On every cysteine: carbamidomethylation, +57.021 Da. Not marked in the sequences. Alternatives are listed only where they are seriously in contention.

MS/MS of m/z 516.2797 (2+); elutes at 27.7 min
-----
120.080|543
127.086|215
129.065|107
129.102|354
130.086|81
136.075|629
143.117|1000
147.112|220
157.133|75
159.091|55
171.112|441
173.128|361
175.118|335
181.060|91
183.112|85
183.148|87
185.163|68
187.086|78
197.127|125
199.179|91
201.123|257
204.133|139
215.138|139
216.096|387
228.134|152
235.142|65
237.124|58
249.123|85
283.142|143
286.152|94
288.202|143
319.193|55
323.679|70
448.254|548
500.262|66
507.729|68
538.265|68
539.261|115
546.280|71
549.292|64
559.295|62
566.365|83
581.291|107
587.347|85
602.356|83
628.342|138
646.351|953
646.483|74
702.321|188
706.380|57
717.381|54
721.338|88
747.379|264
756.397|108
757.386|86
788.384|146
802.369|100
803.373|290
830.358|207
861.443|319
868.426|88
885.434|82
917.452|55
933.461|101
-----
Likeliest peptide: GISQPTPFGK - 99%
Elemental formula: C47H74N12O14 | Matched intensity: 54% | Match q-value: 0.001 | Source protein: Small ribosomal subunit protein mS33 (mrps-33, Q19685) | Residues: 16-25 | Observed mass: 1030.545 Da
Fragment assignments:
Imm-F: 120.080
y1-H2O: 129.102
y1-NH3: 130.086
a2: 143.117
y1: 147.112
b2: 171.112
internal-IS-CO: 173.128
internal-IS-H2O: 183.112
internal-IS: 201.123
y2: 204.133
internal-SQ: 216.096
y6^2: 323.679
y4: 448.254
y5: 549.292
y6-H2O: 628.342
y6: 646.351
y7-H2O: 756.397
y7-NH3: 757.386
y8: 861.443
b9-NH3: 868.426
b9: 885.434

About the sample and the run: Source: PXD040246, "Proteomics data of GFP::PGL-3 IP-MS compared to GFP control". The biological material was derived from Caenorhabditis elegans. Sample details: material: embryos; treatment: heat stress (26 °C); extract: GFP-Trap immunoprecipitation. Digestion enzyme: trypsin. Precursors were fragmented using HCD; instrument: Orbitrap Exploris 480.